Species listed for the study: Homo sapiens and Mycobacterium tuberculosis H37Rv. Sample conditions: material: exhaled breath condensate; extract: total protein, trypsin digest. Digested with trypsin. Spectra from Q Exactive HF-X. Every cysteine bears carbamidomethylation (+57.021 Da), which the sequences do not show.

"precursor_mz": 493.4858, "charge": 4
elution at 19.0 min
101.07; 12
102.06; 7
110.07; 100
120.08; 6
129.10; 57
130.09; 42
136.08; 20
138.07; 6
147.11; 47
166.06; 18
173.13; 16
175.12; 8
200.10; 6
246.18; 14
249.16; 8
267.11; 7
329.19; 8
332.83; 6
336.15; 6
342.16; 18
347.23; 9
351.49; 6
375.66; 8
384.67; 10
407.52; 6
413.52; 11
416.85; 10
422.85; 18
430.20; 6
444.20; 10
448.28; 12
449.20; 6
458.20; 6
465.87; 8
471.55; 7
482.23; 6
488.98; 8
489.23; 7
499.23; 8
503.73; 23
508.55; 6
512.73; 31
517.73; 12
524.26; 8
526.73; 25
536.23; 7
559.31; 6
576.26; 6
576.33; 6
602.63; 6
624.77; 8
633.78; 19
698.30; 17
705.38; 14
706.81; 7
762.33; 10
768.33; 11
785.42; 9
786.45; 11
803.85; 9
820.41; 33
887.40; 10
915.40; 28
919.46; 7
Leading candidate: (+27.99)-HTTERDFHVDEQTTVK, 0.80; or another sequence or form, 0.20
Annotation: 110.07 = immonium H, 129.10 = y1-H2O+, 147.11 = y1+, 130.09 = y1-NH3+, 820.41 = y7+, 915.40 = b7+, 526.73 = b8++, 633.78 = b10++, 166.06 = b1+, 422.85 = b10+++, 698.30 = b11++, 246.18 = y2+, 705.38 = y6+, 517.73 = b8-H2O++, 101.07 = immonium Q, 448.28 = y4+, 768.33 = b6+, 384.67 = b6++, 762.33 = b12++, 887.40 = a7+, 803.85 = b13-H2O++, 347.23 = y3+, 624.77 = b10-H2O++, 465.87 = b11+++, 488.98 = p-H2O++++, 499.23 = internal DFHV, 375.66 = b6-H2O++, 489.23 = p-NH3++++, 267.11 = b2+, 102.06 = immonium E, 919.46 = y8+, 120.08 = immonium F, 138.07 = a1+, 576.26 = b9++, 508.55 = b12+++, 351.49 = b8+++, 458.20 = b7++, 449.20 = b7-H2O++, 602.63 = y15+++, 559.31 = y5-NH3+, 576.33 = y5+